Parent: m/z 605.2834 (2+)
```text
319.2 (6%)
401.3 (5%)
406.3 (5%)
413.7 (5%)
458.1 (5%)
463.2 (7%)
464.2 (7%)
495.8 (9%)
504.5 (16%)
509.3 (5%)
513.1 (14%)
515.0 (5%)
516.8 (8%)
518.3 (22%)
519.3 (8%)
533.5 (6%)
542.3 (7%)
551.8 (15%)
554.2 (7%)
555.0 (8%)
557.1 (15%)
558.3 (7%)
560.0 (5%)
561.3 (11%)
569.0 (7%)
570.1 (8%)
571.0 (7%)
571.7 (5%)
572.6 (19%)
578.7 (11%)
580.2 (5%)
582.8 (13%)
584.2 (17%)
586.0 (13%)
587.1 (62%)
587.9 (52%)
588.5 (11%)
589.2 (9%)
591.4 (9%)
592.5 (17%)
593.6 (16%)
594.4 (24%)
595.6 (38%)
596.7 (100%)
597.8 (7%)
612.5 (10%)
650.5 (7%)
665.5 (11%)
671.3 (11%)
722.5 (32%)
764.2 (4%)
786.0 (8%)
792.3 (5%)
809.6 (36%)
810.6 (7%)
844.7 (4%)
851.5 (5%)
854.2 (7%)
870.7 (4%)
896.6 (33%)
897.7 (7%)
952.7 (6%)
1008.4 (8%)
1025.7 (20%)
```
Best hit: LAESSGDSGSTAK 99%
Formula: C47H80N14O23
Monoisotopic mass: 1208.5521 Da
Matched intensity: 30%
Measured neutral mass: 1208.552 Da
Order taken from the database: L1-A2, D7-S8, S10-K13
Ion assignments: precursor-H2O^2 (596.7), y9 (809.6), y10 (896.6), y8 (722.5), y11 (1025.7), y7 (665.5), y9+i (810.6), y5 (463.2), y10+i (897.7), y6-NH3 (533.5), y4 (406.3), b4 (401.3)

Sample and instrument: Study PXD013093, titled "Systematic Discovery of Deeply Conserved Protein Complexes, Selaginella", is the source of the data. The sample analysed here came from Selaginella moellendorffii. Digestion of the proteins employed trypsin. Spectra were acquired on Orbitrap Fusion Lumos. Fragment tolerance: 0.5 m/z.